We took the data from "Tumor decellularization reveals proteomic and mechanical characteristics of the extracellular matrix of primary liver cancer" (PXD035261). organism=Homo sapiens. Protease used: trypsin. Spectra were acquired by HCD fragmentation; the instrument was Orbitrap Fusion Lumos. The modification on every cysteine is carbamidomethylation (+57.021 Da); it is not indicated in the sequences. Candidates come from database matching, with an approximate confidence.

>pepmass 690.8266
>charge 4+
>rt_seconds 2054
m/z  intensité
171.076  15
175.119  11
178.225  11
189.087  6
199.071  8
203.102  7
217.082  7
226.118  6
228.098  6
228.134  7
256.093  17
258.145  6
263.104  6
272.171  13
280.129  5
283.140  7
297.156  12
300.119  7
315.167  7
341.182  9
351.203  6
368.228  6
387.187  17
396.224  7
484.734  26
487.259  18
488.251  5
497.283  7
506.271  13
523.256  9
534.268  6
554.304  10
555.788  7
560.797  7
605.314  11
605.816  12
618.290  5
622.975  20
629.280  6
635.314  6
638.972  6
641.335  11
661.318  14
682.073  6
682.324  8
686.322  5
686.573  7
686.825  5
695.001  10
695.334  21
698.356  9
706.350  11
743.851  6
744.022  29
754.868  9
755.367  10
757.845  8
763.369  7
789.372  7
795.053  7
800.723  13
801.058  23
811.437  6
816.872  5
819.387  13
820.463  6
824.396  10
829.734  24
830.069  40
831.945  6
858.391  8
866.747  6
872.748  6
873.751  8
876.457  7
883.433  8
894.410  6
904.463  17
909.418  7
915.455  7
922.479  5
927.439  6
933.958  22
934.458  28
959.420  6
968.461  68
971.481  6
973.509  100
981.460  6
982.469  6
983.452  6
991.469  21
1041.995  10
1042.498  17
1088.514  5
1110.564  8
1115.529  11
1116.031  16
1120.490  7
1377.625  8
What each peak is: y1 +R 175.119, y4 +FPS 506.271, y5 +E 635.314, y6 +A 706.350, y8 +GI 876.457, y9 +P 973.509, y9²⁺ 487.259, y10 +H 1110.564, y10²⁺ 555.788, y14²⁺ 754.868, y15²⁺ +E 819.387, y16²⁺ +K 883.433, y17²⁺ +T 933.958, y17³⁺ 622.975, y18²⁺ +N(deam) 991.469, y18³⁺ 661.318, y19²⁺ +T 1041.995, y19³⁺ 695.001, y20²⁺ +F 1115.529, y20³⁺ 744.022, y22³⁺ +GI 800.723, y23³⁺ +S 829.734, y24³⁺ +E 872.748, y5-NH3 618.290, y18-H2O²⁺ 982.469, b3-H2O 256.093, precursor-H2O⁴⁺ 686.322, precursor-NH3⁴⁺ 686.573, SGI internal 258.145, ESGI internal 387.187, precursor-NH3⁴⁺ M+1 686.825, y19³⁺ M+1 695.334, y14²⁺ M+1 755.367, y22³⁺ M+1 801.058, y23³⁺ M+1 830.069, y17²⁺ M+1 934.458, y19²⁺ M+1 1042.498, y20²⁺ M+1 1116.031
Top candidate: GSESGIFTN(deam)TKESSSHHPGIAEFPSR
Est. probability: 98%
Modified residues: deamidation on N9
Share of listed intensity explained: 53%
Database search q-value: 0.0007
Protein: Fibrinogen alpha chain (FGA, P02671)
Species: Homo sapiens
Observed mass: 2759.277 Da